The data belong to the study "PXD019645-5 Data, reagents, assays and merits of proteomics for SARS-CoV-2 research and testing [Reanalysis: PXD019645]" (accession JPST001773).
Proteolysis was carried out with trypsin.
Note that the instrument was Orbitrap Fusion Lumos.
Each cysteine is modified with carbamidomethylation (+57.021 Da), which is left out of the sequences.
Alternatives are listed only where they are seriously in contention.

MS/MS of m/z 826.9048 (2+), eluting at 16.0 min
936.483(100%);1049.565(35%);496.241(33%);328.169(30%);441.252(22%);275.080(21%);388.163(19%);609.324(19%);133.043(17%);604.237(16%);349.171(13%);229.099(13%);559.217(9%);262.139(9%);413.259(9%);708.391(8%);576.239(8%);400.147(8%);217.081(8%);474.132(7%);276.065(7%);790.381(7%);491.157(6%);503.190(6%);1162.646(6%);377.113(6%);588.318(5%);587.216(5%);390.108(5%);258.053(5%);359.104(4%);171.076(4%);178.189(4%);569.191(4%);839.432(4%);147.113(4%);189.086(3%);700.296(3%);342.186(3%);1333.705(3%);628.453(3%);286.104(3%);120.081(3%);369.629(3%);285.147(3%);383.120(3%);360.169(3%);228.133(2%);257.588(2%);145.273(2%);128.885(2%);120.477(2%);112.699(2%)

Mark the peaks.
147.113 -> y(1)+ +K, 262.139 -> y(2)+ +D, 349.171 -> y(3)+ +S, 496.241 -> y(4)+ +F, 609.324 -> y(5)+ +I, 708.391 -> y(6)+ +V, 839.432 -> y(7)+ +M, 936.483 -> y(8)+ +P, 1049.565 -> y(9)+ +L, 1162.646 -> y(10)+ +L, 217.081 -> b(2)+ +TD, 377.113 -> b(3)+ +C, 491.157 -> b(4)+ +N, 604.237 -> b(5)+ +L, 359.104 -> b(3)-H2O+, 474.132 -> b(4)-NH3+, 587.216 -> b(5)-NH3+, 700.296 -> b(6)-NH3+, 189.086 -> a(2)+, 228.133 -> int. NL, 229.099 -> int. PM, 275.080 -> int. CN, 276.065 -> int. DC, 328.169 -> int. PMV, 342.186 -> int. LPM, 388.163 -> int. CNL, 390.108 -> int. DCN, 441.252 -> int. LPMV, 503.190 -> int. DCNL, 588.318 -> int. PMVIF, 120.081 -> immonium F, 133.043 -> immonium C(cam)

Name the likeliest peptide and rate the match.
TDCNLLPMVIFSDK
Probability: 99%

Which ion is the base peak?
What appears at m/z 936.483 is y(8)+, namely the last 8 residues (PMVIFSDK), charge 1+.